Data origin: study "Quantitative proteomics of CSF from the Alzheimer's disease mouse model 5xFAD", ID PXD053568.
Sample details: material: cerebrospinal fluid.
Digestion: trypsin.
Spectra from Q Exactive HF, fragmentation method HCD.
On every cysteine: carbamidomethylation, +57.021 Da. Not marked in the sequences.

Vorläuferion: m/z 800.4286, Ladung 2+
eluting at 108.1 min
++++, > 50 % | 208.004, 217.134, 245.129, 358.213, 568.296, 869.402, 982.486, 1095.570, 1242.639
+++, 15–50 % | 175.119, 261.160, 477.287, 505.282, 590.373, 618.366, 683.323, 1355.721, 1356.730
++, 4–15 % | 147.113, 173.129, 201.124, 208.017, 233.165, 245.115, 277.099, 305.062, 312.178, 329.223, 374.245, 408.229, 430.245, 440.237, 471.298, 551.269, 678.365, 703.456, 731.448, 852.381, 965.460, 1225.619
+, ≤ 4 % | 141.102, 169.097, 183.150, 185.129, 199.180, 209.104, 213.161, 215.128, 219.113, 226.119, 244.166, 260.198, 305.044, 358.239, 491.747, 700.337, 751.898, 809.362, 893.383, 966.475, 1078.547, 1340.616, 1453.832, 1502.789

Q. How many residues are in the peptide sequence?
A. It contains 12 residues.

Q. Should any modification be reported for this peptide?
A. Negative.

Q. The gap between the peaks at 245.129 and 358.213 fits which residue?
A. A difference of 113.084 is observed; it matches leucine or isoleucine (L/I), residue mass 113.084.

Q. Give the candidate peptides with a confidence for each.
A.
- PFLFLLWDQQHR - 0.99

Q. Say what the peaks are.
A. 175.12: y1, 217.13: a2, 233.17: internal FL-CO, 245.13: b2, 261.16: internal FL, 312.18: y2, 358.21: b3, 374.25: internal LFL, 408.23: internal FLF, 440.24: y3, 477.29: a4, 491.75: y7++, 505.28: b4, 551.27: y4-NH3, 568.30: y4, 590.37: a5, 618.37: b5, 678.37: y10++, 683.32: y5, 703.46: a6, 731.45: b6, 751.90: y11++, 852.38: y6-NH3, 869.40: y6, 965.46: y7-NH3, 982.49: y7, 1078.55: y8-NH3, 1095.57: y8, 1225.62: y9-NH3, 1242.64: y9, 1355.72: y10, 1356.73: y10 13C, 1502.79: y11

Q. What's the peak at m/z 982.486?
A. The signal at m/z 982.486 corresponds to y7, namely the last 7 residues (LWDQQHR), charge 1+.

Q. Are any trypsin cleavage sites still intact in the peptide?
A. Count: 0.

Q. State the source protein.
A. Plasma protease C1 inhibitor (Serping1, P97290), residues 480 to 491.